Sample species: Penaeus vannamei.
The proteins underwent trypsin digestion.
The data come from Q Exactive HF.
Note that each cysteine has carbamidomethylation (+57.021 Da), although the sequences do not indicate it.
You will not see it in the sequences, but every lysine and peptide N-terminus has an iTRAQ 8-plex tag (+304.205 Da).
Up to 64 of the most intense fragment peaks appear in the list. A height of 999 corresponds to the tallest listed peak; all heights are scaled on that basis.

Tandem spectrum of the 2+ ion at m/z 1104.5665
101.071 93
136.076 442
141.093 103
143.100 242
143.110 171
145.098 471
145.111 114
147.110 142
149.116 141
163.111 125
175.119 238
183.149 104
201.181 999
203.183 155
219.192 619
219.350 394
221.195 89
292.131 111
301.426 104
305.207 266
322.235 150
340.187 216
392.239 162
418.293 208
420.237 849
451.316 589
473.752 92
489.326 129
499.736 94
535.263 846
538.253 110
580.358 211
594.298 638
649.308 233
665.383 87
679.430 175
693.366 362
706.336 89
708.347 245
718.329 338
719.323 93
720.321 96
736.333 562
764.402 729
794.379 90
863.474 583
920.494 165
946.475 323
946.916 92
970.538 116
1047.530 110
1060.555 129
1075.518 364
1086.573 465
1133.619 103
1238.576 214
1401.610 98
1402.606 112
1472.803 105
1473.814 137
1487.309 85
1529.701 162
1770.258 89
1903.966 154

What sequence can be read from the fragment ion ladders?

With a charge of 2+, the precursor at m/z 1104.5665 amounts to 2207.118 Da as a neutral molecule.

y series, read from the C-terminus, starting from water plus a proton (19.018):
y1 451.316: +432.298 = K(+304.21)
y2 580.358: +129.042 = E
y3 679.430: +99.072 = V
y5 970.538: +291.108 = tentatively Q + Y, order unknown
y6 1133.619: +163.081 = Y
y? 1472.803: +339.184 = a stretch of undetermined residues
Taking the last y ion from MH+ leaves 735.32 = a stretch of undetermined residues

For the b series, read from the N-terminus and start from a proton (1.007):
b1 420.237: +419.230 = D with the terminal +304.21
b2 535.263: +115.026 = D
b? 649.308: +114.045 = perhaps N, or G + G
b? 736.333: +87.025 = S
b? 946.475: +210.142 = tentatively L/I + P, order unknown
b? 1075.518: +129.043 = E
b? 1238.576: +163.058 = Y
b? 1529.701: +291.125 = tentatively Q + Y, order unknown
Delta mass, final b ion to full peptide (MH+ minus water): 660.41 = a stretch of undetermined residues

The steps fix DD[gap 114.045]S[gap 210.142]EY[gap 291.125]VEK, where a mass stands for residues that they leave open.

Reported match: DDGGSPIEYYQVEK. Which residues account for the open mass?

Gap 114.045 -> GG (114.043)
Gap 210.142 -> PI (210.137)
Gap 291.125 -> YQ (291.122)
Calculated mass 2207.121 Da; observed 2207.118 Da.

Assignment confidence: confident, 99%
Interpreted peaks: 101.071 = imm Q, 136.076 = imm Y, 340.187 = int(PIE), 392.239 = a1, 420.237 = b1, 451.316 = y1, 535.263 = b2, 580.358 = y2, 649.308 = b4, 679.430 = y3, 708.347 = a5, 718.329 = b5-H2O, 736.333 = b5, 946.475 = b7, 970.538 = y5, 1075.518 = b8, 1133.619 = y6, 1238.576 = b9, 1472.803 = y9, 1473.814 = y9 isotope, 1529.701 = b11